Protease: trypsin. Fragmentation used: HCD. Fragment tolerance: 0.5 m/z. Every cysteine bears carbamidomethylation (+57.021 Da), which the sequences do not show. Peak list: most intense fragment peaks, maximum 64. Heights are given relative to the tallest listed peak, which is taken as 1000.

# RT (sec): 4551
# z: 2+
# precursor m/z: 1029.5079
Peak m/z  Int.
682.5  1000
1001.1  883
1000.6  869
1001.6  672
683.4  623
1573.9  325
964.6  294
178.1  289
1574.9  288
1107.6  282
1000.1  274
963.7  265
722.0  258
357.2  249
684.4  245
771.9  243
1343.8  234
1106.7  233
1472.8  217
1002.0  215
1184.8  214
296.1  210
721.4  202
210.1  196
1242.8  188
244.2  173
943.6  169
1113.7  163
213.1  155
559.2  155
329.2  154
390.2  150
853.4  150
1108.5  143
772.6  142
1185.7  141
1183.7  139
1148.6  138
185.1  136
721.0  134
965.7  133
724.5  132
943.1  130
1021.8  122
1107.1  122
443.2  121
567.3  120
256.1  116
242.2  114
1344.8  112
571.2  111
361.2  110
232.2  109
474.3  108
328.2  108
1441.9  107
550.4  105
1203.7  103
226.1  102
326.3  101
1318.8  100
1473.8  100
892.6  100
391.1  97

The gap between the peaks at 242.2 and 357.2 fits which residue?
gap=115.0; residue=aspartate (D); residue mass=115.0

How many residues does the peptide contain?
17 amino acid residues.

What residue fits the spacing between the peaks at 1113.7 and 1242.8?
The difference is 129.1, which corresponds to glutamate (E), residue mass 129.0.

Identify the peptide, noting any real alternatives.
- LQDKTETELFESYIEGR [0.99]

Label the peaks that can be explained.
232.2,y2
242.2,b2
329.2,a3
357.2,b3
361.2,y3
474.3,y4
724.5,y6
853.4,y7
1000.6,y8
1113.7,y9
1242.8,y10
1343.8,y11
1344.8,y11+i
1472.8,y12
1473.8,y12+i
1573.9,y13
1574.9,y13+i

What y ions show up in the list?
y2, y3, y4, y6, y7, y8, y9, y10, y11, y12 and y13.

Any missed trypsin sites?
Missed after K4; count 1.

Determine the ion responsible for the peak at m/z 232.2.
For m/z 232.2, the assignment is y2: the last 2 residues (GR), charge 1+.